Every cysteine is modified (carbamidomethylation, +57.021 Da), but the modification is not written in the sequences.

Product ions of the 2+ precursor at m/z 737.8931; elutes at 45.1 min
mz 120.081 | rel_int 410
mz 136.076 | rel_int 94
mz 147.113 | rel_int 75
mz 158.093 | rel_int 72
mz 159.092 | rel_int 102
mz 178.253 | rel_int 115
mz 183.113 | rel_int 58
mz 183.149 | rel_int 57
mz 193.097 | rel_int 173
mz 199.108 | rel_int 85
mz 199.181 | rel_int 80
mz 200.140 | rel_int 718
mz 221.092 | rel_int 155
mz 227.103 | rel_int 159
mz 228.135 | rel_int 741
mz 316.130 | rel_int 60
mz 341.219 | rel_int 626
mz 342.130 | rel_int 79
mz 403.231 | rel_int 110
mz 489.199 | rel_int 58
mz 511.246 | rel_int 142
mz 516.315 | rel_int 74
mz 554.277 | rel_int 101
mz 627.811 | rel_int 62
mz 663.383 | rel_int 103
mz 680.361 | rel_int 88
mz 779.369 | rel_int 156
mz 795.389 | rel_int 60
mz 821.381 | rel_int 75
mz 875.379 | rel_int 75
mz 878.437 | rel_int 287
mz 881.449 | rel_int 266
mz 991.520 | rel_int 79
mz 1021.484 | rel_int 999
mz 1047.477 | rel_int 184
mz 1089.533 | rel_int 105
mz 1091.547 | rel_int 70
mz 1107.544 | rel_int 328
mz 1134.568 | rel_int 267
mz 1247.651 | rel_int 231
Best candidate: NIIIPEDFSIADK (0.99)
Mods: none; Mass error: +0.1 ppm; Matched intensity: 61%; Cleavages seen: 6 of 12; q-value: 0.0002; Source protein: Dimethyladenosine transferase (DIMT1, Q9UNQ2); Location: 263-275; Organism: Homo sapiens; Neutral mass: 1473.772 Da; Order taken from the database: N1-I2, P5-E6, F8-D12
Peaks accounted for:
147.113  y1 +K
680.361  y6
795.389  y7 +D
1021.484  y9 +PE
511.246  y9^2
1134.568  y10 +I
1247.651  y11 +I
228.135  b2 +NI
341.219  b3 +I
200.140  a2
199.108  int(PE-CO)
227.103  int(PE)
342.130  int(PED)
489.199  int(PEDF)
120.081  immonium F

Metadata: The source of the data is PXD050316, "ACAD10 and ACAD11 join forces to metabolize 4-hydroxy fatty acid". The sample material stems from Homo sapiens. Conditions of this sample: material: cell lysate affinity pull-down; extract: anti-HA pull-down. The enzyme used for digestion was trypsin. These are HCD spectra acquired on Orbitrap Fusion Lumos.